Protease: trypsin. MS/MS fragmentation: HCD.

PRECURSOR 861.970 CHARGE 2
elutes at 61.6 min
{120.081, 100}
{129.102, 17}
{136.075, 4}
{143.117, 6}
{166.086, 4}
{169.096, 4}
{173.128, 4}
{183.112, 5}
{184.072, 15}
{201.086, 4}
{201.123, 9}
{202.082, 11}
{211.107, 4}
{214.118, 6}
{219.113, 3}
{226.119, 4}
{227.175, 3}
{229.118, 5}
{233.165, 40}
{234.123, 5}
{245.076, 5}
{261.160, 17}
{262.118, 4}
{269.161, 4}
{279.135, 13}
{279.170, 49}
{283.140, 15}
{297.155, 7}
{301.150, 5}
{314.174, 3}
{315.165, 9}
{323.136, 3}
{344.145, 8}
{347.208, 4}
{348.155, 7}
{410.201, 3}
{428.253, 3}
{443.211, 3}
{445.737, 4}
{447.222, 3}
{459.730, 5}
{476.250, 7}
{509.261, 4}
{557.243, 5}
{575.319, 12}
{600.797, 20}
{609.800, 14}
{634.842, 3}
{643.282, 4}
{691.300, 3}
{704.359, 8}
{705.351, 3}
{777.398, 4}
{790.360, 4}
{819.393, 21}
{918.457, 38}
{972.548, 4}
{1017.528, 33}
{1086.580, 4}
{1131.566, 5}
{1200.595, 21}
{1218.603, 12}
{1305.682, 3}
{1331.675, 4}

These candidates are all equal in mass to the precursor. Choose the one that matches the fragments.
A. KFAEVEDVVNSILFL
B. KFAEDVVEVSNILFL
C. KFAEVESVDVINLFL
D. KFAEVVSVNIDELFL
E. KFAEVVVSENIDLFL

A, that is, KFAEVEDVVNSILFL. The matched b and y ions number 15 for A, 10 for B, 7 for C, 5 for D and 5 for E.

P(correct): 99%
Ion assignments: y2 (279.170) | b3 (347.208) | b4 (476.250) | b5 (575.319) | b6 (704.359) | b7 (819.393) | b7(2+) (410.201) | b8 (918.457) | b8(2+) (459.730) | b9 (1017.528) | b9(2+) (509.261) | b10 (1131.566) | b11 (1218.603) | b11(2+) (609.800) | b12 (1331.675) | y2-H2O (261.160) | b11-H2O (1200.595) | b11-H2O(2+) (600.797) | int SI-CO (173.128) | int SI-H2O (183.112) | int NS-H2O (184.072) | int AE (201.086) | int SI (201.123) | int NS (202.082) | int EV-H2O (211.107) | int VN (214.118) | int FA (219.113) | int IL (227.175) | int EV (229.118) | int ED (245.076) | int VNS-H2O (283.140) | int NSI-H2O (297.155) | int VNS (301.150) | int NSI (315.165) | int VED (344.145) | int FAE (348.155) | int NSIL (428.253) | int VEDV (443.211) | int FAEV (447.222) | imm. F (120.081)